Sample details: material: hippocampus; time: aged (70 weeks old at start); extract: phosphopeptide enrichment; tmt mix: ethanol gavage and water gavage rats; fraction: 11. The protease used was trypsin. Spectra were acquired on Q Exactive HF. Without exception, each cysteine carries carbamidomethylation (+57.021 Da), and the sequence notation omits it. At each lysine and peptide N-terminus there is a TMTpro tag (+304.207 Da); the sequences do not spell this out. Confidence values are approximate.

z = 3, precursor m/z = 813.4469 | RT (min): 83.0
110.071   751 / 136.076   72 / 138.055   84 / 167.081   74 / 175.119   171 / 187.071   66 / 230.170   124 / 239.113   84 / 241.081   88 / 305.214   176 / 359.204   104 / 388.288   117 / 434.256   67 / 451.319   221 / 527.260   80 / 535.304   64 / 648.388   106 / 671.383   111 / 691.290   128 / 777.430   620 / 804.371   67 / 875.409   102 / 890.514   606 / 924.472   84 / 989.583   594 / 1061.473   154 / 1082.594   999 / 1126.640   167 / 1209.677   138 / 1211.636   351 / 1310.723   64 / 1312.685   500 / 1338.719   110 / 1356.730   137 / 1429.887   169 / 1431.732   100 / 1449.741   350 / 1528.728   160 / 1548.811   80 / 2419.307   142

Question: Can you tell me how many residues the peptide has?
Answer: Number of residues: 19.

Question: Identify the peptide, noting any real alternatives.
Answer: ETIELVHTEPTNVAQLPSR, secure, 99%

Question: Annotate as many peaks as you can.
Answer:
m/z 175.119: y1
m/z 359.204: y3
m/z 671.383: y6
m/z 1082.594: y10
m/z 1211.636: y11
m/z 1312.685: y12
m/z 1449.741: y13
m/z 1548.811: y14
m/z 434.256: b1
m/z 535.304: b2
m/z 648.388: b3
m/z 777.430: b4
m/z 890.514: b5
m/z 989.583: b6
m/z 1126.640: b7
m/z 1356.730: b9
m/z 1431.732: y13-H2O
m/z 1209.677: b8-H2O
m/z 1338.719: b9-H2O
m/z 239.113: HT internal
m/z 110.071: immonium H
m/z 305.214: cleaved tag

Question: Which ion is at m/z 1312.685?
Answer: The ion y12 accounts for m/z 1312.685: the last 12 residues (TEPTNVAQLPSR), charge 1+.

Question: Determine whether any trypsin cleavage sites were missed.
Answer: Missed cleavages: none.